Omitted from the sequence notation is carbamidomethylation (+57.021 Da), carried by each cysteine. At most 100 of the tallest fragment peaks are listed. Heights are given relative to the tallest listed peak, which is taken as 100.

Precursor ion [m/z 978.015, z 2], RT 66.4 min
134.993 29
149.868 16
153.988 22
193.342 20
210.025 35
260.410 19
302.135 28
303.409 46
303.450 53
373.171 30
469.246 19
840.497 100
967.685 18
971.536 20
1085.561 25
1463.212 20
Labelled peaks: y8 at 840.497; y9 at 971.536; b3 at 302.135; b4 at 373.171
Shortlist: {"SVDAIAAELNMPGNQLLAK": "highly likely"}
Modifications: none | Chemical formula: C84H143N23O28S | Monoisotopic mass: 1954.0194 Da | Intensity explained: 36% | Backbone bonds with an ion: 4 of 18 | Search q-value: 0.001 | Organism: Drosophila virilis | Order taken from the database: S1-D3, I5-N10, P12-K19

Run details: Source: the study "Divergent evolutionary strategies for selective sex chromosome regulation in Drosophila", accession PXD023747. The material is from Drosophila virilis. Sample details: treatment: FLAG pull-down of MSL2vir-FLAG; extract: anti-FLAG affinity purification, on-bead tryptic digest. Cleavage enzyme: trypsin. Acquired on Q Exactive HF with HCD.